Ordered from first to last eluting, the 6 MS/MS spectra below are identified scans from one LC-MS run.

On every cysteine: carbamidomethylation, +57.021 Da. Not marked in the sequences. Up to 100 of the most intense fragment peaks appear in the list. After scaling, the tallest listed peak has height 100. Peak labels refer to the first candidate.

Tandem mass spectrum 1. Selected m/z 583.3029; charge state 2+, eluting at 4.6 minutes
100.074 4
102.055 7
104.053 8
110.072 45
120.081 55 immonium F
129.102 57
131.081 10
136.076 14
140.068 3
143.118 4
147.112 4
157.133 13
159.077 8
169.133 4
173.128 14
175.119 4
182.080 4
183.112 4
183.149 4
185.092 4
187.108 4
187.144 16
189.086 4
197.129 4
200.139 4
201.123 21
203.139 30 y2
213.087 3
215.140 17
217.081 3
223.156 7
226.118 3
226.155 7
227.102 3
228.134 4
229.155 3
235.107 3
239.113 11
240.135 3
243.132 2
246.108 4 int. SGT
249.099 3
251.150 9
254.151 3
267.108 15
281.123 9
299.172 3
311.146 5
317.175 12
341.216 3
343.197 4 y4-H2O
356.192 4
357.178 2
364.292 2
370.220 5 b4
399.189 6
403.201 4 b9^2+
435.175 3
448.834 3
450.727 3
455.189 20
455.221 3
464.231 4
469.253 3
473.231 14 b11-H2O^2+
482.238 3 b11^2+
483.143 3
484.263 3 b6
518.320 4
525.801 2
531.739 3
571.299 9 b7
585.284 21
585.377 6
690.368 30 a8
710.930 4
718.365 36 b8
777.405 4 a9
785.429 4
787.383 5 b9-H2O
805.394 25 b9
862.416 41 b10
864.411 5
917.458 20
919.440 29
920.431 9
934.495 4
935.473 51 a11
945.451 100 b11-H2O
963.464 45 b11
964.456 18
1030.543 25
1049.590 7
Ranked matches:
- GGVRGGSFSGTLA: 0.99
Explained intensity: 43%; Order not shown by the fragments: G1-R4, L12-A13

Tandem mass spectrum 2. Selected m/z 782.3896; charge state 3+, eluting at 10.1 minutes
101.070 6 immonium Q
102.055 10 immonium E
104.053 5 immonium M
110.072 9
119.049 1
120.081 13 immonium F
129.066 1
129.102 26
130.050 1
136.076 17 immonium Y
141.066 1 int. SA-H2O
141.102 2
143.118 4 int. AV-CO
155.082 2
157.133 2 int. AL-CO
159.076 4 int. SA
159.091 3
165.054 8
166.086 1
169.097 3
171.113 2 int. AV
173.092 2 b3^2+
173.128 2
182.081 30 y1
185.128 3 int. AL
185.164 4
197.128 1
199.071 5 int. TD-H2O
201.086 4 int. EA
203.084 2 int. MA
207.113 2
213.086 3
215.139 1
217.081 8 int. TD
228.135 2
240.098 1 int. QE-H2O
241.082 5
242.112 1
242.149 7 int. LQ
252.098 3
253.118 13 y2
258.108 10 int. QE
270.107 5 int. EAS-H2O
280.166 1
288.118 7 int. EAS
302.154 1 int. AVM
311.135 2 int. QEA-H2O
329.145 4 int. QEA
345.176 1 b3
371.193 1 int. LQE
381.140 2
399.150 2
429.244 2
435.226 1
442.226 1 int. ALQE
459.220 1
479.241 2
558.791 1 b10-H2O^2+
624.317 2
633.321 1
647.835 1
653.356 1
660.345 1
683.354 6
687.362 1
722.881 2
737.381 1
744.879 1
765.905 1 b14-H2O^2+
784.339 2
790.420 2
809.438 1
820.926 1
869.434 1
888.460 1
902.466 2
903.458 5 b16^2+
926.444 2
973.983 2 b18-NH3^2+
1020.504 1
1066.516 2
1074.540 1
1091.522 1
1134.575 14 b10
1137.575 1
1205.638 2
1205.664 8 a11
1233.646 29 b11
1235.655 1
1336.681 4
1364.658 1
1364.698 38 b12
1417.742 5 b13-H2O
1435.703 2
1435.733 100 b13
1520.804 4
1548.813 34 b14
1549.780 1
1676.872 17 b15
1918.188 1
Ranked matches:
- KTDLRFQSSAVMALQEASEAY: 0.99
Explained intensity: 74%; Order not shown by the fragments: K1-D3, L4-A10, A17-E19

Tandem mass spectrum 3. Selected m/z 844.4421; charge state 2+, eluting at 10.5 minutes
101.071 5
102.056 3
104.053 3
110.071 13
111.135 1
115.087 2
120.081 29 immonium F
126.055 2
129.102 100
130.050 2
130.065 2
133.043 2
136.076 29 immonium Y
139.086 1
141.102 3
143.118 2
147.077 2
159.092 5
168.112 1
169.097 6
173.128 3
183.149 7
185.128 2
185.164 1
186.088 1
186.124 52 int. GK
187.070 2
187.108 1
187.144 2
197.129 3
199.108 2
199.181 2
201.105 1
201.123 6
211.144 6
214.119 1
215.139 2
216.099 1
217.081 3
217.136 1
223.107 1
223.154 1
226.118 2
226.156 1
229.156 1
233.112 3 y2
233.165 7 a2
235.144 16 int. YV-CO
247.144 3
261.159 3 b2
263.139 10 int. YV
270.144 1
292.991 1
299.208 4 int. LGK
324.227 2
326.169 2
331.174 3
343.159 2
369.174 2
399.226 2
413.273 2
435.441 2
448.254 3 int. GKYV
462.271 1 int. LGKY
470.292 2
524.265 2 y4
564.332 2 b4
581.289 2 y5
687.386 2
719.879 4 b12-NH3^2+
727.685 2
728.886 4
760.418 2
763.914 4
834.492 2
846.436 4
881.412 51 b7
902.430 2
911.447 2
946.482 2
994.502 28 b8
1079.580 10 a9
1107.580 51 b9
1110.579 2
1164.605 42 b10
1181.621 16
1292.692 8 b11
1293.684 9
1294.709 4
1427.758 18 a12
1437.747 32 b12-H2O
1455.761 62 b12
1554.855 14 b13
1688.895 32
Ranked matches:
- FLFRDSDILGKYVD: 0.99
Explained intensity: 60%; Order not shown by the fragments: F1-L2, F3-R4, D5-D7

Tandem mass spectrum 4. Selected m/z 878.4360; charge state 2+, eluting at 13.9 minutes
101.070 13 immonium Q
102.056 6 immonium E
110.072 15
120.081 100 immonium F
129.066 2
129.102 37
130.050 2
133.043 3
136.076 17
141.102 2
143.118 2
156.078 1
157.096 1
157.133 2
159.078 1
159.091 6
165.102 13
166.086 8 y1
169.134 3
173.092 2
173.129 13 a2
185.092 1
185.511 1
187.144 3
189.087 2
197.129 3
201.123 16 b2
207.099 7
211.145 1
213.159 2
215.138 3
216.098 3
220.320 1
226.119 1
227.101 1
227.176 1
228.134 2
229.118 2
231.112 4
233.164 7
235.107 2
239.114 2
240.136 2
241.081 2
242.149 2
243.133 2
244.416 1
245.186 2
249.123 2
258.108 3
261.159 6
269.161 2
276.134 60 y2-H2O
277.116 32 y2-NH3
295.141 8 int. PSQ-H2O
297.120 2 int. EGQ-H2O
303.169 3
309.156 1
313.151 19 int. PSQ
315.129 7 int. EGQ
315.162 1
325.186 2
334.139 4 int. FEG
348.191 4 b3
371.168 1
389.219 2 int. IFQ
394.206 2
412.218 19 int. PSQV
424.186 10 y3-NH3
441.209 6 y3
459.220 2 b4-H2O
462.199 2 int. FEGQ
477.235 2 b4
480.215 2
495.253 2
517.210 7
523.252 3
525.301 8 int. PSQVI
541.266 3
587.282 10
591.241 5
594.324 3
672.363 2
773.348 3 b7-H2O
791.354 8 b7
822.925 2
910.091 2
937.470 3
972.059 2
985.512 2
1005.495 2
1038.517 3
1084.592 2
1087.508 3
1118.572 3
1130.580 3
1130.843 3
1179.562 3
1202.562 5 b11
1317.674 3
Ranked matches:
- SIFEGQEPSQVIFQF: 0.98
Explained intensity: 57%; Order not shown by the fragments: S1-I2, G5-E7, P8-V11, F13-Q14

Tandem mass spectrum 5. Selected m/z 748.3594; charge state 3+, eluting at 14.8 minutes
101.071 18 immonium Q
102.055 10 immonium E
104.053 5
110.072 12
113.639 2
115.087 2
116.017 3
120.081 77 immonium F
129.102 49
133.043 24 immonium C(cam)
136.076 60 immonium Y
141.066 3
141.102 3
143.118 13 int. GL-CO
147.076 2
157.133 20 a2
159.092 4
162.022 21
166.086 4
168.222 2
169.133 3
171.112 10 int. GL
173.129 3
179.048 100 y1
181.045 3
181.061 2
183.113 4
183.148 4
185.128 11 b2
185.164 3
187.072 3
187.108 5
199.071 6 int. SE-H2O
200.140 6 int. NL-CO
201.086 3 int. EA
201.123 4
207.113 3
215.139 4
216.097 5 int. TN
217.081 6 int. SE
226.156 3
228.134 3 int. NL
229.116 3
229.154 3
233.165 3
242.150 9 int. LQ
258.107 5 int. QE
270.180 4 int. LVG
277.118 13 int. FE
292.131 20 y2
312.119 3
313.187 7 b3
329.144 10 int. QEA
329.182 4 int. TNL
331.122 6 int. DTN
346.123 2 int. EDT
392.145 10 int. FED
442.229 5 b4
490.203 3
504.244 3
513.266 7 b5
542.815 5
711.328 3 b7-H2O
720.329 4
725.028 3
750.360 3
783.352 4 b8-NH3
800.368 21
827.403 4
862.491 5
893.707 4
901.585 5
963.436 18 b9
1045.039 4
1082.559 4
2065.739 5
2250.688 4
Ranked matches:
- ALQEASEAYLVGLFEDTNLC: 0.90
Explained intensity: 67%; Order not shown by the fragments: A1-L2, S6-Y9, L10-N18

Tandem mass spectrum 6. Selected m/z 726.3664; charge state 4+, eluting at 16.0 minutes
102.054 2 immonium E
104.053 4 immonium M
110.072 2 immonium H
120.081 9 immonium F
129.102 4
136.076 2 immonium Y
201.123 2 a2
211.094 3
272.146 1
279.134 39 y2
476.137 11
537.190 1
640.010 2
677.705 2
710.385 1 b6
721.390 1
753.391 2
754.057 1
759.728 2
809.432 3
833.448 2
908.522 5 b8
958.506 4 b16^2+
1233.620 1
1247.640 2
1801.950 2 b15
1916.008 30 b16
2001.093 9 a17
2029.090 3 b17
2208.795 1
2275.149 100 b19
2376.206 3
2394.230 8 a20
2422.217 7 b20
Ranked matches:
- DLLRPDVVLETAWRHNIMDFAMPY: 0.90
Explained intensity: 84%; Order not shown by the fragments: D1-D6, L9-H15, M18-D19, A21-M22, P23-Y24

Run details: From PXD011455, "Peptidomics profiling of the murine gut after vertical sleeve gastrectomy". This sample is of Mus musculus origin. Tissue homogenised in 6M guanidine HCl, proteins precipitated with 80% acetonitrile, HLB micro-elution SPE, reduction and alkylation; nano and normal flow LC-MS/MS on Ultimate 3000 with Q Exactive Plus, data-dependent acquisition, intact peptide search. Sample conditions: extract: 80% acetonitrile supernatant, HLB solid phase extraction, reduced and alkylated peptides. These peptides were analyzed without prior protease digestion.